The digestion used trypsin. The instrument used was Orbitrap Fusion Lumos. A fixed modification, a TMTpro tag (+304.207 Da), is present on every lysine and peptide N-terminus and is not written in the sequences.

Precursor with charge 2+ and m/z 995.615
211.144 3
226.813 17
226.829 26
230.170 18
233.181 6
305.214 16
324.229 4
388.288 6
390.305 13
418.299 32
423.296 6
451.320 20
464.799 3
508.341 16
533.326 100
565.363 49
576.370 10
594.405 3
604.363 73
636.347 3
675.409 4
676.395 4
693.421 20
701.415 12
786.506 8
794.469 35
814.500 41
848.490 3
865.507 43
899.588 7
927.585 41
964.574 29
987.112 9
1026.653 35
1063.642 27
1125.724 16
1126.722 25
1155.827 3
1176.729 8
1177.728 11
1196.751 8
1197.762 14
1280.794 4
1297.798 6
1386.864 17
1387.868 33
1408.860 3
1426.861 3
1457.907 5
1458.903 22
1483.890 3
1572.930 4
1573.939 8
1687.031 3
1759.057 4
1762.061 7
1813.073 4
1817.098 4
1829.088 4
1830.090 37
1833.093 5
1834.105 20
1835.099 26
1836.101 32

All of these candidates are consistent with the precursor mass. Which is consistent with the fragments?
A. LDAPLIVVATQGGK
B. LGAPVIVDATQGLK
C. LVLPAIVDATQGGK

A, namely LDAPLIVVATQGGK. Ion types: b and y; matched: 22 for A, 3 for B and 11 for C.

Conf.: almost certain, 99%
Assignments: 211.144 -> int(PL); 305.214 -> whole tag; 324.229 -> int(PLI); 390.305 -> a1; 418.299 -> b1; 423.296 -> int(PLIV); 451.320 -> y1; 508.341 -> y2; 533.326 -> b2; 565.363 -> y3; 576.370 -> a3; 604.363 -> b3; 675.409 -> y4-H2O; 676.395 -> y4-NH3; 693.421 -> y4; 701.415 -> b4; 786.506 -> a5; 794.469 -> y5; 814.500 -> b5; 865.507 -> y6; 899.588 -> a6; 927.585 -> b6; 964.574 -> y7; 1026.653 -> b7; 1063.642 -> y8; 1125.724 -> b8; 1176.729 -> y9; 1177.728 -> y9 13C; 1196.751 -> b9; 1297.798 -> b10; 1386.864 -> y11; 1457.907 -> y12; 1572.930 -> y13; 1573.939 -> y13 13C